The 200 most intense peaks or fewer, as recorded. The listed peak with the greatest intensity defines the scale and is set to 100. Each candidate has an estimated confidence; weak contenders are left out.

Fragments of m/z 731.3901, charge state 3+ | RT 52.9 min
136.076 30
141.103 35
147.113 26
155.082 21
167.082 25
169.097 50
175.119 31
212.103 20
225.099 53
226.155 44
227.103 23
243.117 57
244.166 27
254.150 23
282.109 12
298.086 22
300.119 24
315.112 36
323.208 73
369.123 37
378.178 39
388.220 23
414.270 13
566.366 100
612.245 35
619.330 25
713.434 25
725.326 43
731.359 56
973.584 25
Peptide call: [+57.0215]-C[+57.0215]PAPELPGGPSVFIFPPKPK
Conf.: very weak, 35%
Not ruled out: none
Measured neutral mass: 2191.148 Da
Fragment assignments: 147.113 = y1, 244.166 = y2, 566.366 = y5, 713.434 = y6, 973.584 = y8, 315.112 = b2, 612.245 = b5, 725.326 = b6, 226.155 = y2-H2O, 212.103 = internal PGG, 323.208 = internal PPK

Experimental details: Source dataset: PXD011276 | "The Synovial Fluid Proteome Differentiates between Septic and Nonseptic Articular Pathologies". Species sampled: Equus caballus. Sample details: material: synovial fluid; health: osteochondrosis; extract: ProteoMiner low-abundance protein enrichment, on-bead tryptic digest. Digestion enzyme: trypsin. For these measurements the instrument was Q Exactive.